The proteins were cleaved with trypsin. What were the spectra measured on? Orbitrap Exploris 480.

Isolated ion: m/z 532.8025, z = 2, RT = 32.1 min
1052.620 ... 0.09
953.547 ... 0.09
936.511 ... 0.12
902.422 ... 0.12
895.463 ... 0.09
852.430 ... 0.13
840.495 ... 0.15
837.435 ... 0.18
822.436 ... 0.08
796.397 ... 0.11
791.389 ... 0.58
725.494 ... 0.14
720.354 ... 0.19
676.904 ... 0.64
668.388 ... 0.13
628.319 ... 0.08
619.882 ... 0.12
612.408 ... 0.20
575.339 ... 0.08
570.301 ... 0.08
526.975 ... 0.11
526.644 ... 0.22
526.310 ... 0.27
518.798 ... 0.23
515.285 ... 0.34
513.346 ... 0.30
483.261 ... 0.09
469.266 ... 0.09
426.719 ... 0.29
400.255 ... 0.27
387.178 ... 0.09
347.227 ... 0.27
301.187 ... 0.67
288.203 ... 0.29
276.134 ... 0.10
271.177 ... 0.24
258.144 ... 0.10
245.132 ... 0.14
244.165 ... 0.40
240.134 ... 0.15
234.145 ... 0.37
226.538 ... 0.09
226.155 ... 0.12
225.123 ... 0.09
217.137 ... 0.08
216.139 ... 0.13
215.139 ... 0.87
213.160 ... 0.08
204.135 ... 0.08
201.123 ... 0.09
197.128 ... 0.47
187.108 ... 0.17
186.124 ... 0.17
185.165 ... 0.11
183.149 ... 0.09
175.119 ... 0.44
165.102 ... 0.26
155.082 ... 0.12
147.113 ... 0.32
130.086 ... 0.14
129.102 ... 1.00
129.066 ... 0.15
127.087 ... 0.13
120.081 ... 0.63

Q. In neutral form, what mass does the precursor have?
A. With 1.00728 as the proton mass, (m/z − 1.00728) × 2 = 1063.590 Da.

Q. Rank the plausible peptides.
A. KVVDEFISK
Certainty: 99%

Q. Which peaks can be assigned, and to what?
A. 120.081 imm F, 129.102 y1-18, 130.086 y1-17, 147.113 y1, 234.145 y2, 347.227 y3, 720.354 y6-18, 837.435 y7, 936.511 y8
Likely co-fragmented peptide: EINNRKDLVLVGPK, charge 3, m/z 532.31; its peaks: 244.165 y2, 301.187 y3, 400.255 y4, 612.408 y6, 725.494 y7